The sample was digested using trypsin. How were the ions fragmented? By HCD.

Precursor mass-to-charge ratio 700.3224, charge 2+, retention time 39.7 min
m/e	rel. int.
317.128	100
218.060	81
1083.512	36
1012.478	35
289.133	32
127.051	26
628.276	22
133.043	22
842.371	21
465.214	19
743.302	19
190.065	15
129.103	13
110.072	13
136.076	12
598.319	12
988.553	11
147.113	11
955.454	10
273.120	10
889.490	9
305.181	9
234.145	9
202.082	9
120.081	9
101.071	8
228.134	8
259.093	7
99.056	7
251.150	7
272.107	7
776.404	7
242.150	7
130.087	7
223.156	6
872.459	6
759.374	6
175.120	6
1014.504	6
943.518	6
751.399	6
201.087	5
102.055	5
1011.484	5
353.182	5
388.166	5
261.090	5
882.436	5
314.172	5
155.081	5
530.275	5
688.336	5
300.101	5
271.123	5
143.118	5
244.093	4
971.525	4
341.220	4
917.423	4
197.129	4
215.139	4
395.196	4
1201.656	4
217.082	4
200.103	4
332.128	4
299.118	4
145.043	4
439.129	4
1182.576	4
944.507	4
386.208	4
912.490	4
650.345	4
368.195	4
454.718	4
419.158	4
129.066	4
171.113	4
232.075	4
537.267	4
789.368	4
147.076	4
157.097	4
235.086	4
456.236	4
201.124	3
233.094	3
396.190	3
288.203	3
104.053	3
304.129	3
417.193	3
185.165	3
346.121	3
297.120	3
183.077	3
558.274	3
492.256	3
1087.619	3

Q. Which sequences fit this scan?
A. C(cam)GVAGLVDYC(cam)ASK
Estimated confidence: 0.99

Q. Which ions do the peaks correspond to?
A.
147.113,y1
234.145,y2
305.181,y3
465.214,y4
628.276,y5
743.302,y6
842.371,y7
955.454,y8
1012.478,y9
1083.512,y10
1182.576,y11
218.060,b2
317.128,b3
388.166,b4
558.274,b6
129.103,y1-H2O
130.087,y1-NH3
299.118,b3-H2O
917.423,b9-H2O
133.043,a1
190.065,a2
289.133,a3
530.275,a6
101.071,internal AG-CO
129.066,internal AG
143.118,internal VA-CO
157.097,internal GV
171.113,internal VA
228.134,internal GVA
232.075,internal C(cam)A
242.150,internal AGL
341.220,internal VAGL
439.129,internal DYC(cam)
136.076,imm Y
Apparently also in the isolation window: QANVVINAVGPYR/2 at m/z 700.89, with y1 175.120, b2 200.103, y4 492.256, y7 776.404, y8 889.490, y9 988.553, y10 1087.619